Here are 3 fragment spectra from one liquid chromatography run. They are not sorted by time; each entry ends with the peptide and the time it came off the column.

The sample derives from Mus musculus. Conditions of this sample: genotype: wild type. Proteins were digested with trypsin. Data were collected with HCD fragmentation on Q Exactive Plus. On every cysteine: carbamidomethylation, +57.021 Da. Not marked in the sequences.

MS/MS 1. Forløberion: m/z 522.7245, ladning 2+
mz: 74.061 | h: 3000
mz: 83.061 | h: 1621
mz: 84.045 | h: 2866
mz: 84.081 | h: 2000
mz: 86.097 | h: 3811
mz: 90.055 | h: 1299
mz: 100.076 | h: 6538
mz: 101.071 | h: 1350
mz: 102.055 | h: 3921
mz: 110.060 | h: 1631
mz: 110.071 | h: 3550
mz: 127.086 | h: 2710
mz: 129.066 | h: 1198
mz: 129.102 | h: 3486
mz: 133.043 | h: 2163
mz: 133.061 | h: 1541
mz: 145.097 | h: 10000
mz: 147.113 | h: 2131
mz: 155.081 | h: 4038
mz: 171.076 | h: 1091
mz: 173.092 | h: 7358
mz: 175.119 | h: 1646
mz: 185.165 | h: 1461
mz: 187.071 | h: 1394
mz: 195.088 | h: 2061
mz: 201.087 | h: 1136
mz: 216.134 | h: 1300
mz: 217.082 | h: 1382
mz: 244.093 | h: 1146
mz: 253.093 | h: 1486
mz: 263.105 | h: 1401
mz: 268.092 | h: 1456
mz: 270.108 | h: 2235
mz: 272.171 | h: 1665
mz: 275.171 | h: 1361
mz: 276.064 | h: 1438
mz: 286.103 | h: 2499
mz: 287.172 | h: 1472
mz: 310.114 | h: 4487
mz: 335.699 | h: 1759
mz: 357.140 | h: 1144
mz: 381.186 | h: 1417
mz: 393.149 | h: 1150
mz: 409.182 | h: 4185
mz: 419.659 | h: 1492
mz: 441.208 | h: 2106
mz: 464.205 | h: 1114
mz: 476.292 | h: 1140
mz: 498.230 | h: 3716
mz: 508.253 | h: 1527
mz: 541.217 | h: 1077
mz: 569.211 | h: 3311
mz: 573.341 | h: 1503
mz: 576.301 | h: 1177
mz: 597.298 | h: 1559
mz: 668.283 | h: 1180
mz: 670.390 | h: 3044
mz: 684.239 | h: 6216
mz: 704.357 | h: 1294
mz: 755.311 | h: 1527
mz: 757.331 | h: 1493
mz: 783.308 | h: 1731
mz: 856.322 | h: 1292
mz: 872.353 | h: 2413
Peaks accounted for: 90.055 -> y1, 441.208 -> y4, 498.230 -> y5, 597.298 -> y6, 757.331 -> y7, 872.353 -> y8, 173.092 -> b2, 856.322 -> b8, 155.081 -> b2-18, 270.108 -> b3-18, 419.659 -> b8-18^2+, 145.097 -> a2, 310.114 -> int. GHD, 409.182 -> int. VGHD, 74.061 -> T immonium, 110.071 -> H immonium, 133.043 -> C(cam) immonium
Peptide call: ATDCVGHDVA
Conf.: very strong
Other contenders: n/a
Recorded at 33.3 min

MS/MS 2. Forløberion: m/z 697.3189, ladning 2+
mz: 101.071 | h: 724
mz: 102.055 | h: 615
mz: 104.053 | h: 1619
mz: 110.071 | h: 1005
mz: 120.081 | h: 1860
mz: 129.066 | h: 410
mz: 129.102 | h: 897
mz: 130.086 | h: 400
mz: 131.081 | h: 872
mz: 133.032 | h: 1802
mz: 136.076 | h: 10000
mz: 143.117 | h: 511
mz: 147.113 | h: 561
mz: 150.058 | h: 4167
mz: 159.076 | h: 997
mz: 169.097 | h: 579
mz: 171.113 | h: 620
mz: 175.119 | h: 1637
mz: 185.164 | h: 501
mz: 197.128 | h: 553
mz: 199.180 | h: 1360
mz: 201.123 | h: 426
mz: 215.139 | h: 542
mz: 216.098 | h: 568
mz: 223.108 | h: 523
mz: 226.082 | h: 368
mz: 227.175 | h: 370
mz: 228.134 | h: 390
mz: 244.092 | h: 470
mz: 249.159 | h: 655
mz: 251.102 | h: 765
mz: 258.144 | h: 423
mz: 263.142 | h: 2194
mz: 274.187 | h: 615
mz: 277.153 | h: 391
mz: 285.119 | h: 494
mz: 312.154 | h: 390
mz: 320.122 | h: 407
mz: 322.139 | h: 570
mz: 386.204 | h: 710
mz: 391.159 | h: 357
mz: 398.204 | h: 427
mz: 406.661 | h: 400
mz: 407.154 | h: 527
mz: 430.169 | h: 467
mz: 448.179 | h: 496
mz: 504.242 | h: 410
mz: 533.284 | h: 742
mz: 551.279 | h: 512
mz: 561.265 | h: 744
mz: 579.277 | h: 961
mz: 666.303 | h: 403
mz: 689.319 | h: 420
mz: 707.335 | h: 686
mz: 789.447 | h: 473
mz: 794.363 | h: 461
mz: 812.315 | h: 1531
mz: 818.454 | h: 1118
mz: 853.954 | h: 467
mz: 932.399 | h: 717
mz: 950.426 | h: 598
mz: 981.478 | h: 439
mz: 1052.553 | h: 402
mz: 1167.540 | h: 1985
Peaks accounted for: 150.058 -> y1, 263.142 -> y2, 159.076 -> b2, 322.139 -> b3, 579.277 -> b6, 707.335 -> b7, 794.363 -> b8, 391.159 -> b4-18, 448.179 -> b5-18, 561.265 -> b6-18, 689.319 -> b7-18, 950.426 -> b10-18, 131.081 -> a2, 551.279 -> a6, 143.117 -> int. GL-28, 171.113 -> int. GL, 216.098 -> int. QS, 223.108 -> int. YS-28, 249.159 -> int. YL-28, 251.102 -> int. YS, 258.144 -> int. SGL, 277.153 -> int. YL, 386.204 -> int. SGLQ, 101.071 -> Q immonium, 104.053 -> M immonium, 136.076 -> Y immonium
Peptide call: SAYSGLQSSSYLM
Conf.: very strong
Other contenders: n/a
Recorded at 111.1 min

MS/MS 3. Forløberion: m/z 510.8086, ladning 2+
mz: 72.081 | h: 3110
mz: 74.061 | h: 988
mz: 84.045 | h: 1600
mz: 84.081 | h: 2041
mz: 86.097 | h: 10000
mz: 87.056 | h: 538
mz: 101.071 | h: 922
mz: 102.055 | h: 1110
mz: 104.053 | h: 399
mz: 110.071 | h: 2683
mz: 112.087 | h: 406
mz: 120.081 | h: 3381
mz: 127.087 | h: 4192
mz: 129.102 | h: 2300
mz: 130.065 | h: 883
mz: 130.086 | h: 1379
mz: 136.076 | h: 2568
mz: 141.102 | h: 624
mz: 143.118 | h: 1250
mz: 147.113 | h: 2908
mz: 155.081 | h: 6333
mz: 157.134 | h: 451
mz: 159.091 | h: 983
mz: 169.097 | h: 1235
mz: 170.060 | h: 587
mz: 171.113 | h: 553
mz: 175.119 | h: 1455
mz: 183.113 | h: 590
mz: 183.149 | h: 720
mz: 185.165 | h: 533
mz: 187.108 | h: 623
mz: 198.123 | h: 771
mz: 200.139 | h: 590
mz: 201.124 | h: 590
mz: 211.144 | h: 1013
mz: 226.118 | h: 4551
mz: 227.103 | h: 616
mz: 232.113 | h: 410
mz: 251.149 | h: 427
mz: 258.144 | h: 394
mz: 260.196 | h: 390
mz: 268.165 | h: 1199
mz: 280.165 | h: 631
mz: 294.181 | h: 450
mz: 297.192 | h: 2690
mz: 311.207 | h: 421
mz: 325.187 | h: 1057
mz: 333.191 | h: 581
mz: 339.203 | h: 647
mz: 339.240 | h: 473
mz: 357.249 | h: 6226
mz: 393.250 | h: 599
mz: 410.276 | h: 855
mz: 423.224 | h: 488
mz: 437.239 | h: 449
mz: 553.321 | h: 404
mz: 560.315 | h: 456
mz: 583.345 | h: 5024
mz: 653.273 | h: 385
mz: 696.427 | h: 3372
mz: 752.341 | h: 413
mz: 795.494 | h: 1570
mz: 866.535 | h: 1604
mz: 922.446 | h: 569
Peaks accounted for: 147.113 -> y1, 260.196 -> y2, 357.249 -> y3, 583.345 -> y5, 696.427 -> y6, 795.494 -> y7, 866.535 -> y8, 155.081 -> b2, 226.118 -> b3, 325.187 -> b4, 129.102 -> y1-18, 130.086 -> y1-17, 339.240 -> y3-18, 127.087 -> a2, 198.123 -> a3, 297.192 -> a4, 141.102 -> int. PA-28, 143.118 -> int. AV-28, 169.097 -> int. PA, 171.113 -> int. AV, 183.149 -> int. LP-28, 211.144 -> int. LP, 227.103 -> int. PE, 268.165 -> int. PAV, 437.239 -> int. LPEP, 72.081 -> V immonium, 84.045 -> E-18 immonium, 84.081 -> K-17 immonium, 86.097 -> L/I immonium, 102.055 -> E immonium
Peptide call: GPAVLPEPLK
Conf.: very strong
Other contenders: n/a
Recorded at 81.5 min